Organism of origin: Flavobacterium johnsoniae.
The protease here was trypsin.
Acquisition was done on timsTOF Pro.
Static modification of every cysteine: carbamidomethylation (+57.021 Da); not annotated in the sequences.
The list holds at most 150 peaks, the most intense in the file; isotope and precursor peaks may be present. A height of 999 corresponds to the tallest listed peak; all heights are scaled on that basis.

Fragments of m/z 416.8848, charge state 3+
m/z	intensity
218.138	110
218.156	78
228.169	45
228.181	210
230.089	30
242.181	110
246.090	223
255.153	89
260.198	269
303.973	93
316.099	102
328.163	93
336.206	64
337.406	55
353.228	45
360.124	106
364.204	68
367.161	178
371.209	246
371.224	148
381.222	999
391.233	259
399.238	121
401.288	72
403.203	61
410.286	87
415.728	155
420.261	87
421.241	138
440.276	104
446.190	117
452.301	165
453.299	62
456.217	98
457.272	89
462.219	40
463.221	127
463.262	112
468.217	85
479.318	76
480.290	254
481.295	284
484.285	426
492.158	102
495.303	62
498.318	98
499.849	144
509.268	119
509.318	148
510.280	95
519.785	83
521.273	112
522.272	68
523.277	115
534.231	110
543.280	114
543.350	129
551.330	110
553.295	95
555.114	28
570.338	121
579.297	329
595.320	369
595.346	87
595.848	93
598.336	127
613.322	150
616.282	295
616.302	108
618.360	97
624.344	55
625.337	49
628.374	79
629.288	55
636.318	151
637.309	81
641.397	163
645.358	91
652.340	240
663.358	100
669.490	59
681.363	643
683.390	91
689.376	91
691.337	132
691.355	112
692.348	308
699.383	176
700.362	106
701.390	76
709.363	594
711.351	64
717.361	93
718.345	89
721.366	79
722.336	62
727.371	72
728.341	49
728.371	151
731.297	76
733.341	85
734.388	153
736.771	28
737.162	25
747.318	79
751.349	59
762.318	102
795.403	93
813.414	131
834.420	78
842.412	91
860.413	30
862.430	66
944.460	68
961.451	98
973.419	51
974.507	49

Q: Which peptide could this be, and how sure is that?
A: EIRVDGGMMLK [99%]

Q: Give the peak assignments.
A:
ion	m/z
int GGM	246.090
y2	260.198
b3-H2O	381.222
y3	391.233
b3	399.238
b4-H2O	480.290
int IRVD	484.285
y5	579.297
b5-H2O	595.320
b5	613.322
y6	636.318
b6-H2O	652.340
b7-H2O	709.363
b7	727.371
y7-H2O	733.341
y7	751.349

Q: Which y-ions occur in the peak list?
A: y2, y3, y5, y6 and y7.

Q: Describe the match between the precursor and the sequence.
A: Theoretical m/z 416.8861; mass error -3.2 ppm.

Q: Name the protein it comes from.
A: Large ribosomal subunit protein uL22 (rplV, A5FMZ5), residues 93 to 103.